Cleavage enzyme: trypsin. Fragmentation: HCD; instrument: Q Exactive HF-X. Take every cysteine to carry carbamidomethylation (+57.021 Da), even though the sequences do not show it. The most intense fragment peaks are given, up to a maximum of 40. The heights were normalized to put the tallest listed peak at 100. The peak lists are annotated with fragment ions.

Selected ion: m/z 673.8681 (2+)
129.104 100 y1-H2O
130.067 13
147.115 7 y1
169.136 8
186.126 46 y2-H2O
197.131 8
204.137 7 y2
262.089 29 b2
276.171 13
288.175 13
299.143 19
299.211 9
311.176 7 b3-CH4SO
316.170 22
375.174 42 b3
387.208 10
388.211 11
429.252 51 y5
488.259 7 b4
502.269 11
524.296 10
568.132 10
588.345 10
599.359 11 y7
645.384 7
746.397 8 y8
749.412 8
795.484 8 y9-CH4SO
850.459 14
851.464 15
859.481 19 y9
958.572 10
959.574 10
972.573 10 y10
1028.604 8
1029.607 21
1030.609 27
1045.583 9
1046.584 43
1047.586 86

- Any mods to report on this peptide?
  Yes - oxidation on M1 and oxidation on M6.

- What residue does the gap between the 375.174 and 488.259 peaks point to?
  Subtraction gives 113.085, which matches the residue mass of leucine or isoleucine (L/I) (113.084).

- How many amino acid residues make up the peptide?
  A total of 13 residues.

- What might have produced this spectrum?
  M[+15.9949]NLILM[+15.9949]GLPGAGK
Reliability: fairly confident, 90%

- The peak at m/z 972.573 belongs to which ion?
  The ion y10 accounts for m/z 972.573: the last 10 residues (ILMGLPGAGK), charge 1+.